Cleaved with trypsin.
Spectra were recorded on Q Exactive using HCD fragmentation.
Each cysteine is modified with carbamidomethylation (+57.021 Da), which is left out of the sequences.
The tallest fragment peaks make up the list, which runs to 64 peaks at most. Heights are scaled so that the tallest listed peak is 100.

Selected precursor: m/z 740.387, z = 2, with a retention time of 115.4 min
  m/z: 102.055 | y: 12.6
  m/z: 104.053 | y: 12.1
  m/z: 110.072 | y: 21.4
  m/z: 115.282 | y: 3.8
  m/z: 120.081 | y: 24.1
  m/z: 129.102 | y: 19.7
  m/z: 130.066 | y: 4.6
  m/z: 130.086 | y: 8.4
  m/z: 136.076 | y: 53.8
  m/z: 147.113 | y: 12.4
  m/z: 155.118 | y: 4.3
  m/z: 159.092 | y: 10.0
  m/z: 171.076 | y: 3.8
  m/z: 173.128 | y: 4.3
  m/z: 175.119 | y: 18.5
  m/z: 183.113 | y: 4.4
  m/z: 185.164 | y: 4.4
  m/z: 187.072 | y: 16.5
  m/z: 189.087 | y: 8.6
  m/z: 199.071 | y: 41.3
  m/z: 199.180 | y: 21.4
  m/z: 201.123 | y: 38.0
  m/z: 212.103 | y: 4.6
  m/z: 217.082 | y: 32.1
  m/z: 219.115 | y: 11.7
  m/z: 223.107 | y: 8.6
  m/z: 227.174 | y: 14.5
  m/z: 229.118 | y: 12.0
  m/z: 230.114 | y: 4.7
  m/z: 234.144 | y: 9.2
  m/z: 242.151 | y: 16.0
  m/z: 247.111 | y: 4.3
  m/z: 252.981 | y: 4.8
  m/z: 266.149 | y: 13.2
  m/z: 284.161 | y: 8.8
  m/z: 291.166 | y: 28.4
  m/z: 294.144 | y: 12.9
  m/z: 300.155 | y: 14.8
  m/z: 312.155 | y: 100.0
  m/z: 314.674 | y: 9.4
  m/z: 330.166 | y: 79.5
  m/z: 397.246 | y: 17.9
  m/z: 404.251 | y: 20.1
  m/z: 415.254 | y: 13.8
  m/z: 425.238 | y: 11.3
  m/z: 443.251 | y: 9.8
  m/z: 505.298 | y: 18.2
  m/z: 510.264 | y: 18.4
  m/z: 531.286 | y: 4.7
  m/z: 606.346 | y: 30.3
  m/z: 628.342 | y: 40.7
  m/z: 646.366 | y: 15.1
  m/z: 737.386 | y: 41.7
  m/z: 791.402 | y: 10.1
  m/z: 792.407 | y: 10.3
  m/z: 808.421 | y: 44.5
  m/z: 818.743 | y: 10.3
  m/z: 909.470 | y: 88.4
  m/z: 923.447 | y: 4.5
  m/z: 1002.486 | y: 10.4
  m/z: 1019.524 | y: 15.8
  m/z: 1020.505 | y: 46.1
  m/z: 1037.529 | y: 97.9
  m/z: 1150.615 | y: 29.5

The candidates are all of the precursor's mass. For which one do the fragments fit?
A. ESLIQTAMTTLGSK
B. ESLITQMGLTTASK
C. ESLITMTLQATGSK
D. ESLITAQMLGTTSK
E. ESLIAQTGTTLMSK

The answer is A. Matching b and y ions: 14 for A, 8 for B, 8 for C, 9 for D and 8 for E.

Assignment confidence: confident
Ions assigned: 147.11: y1; 234.14: y2; 291.17: y3; 404.25: y4; 505.30: y5; 606.35: y6; 737.39: y7; 808.42: y8; 909.47: y9; 1037.53: y10; 1150.62: y11; 217.08: b2; 330.17: b3; 443.25: b4; 129.10: y1-H2O; 130.09: y1-NH3; 791.40: y8-NH3; 1019.52: y10-H2O; 1020.51: y10-NH3; 510.26: y10-H2O^2; 199.07: b2-H2O; 312.16: b3-H2O; 425.24: b4-H2O; 102.06: a1; 189.09: a2; 415.25: a4; 173.13: internal SL-CO; 183.11: internal SL-H2O; 199.18: internal LI-CO; 201.12: internal SL; 212.10: internal QT-H2O; 227.17: internal LI; 230.11: internal QT; 242.15: internal IQ; 104.05: imm M; 792.41: y8-NH3+i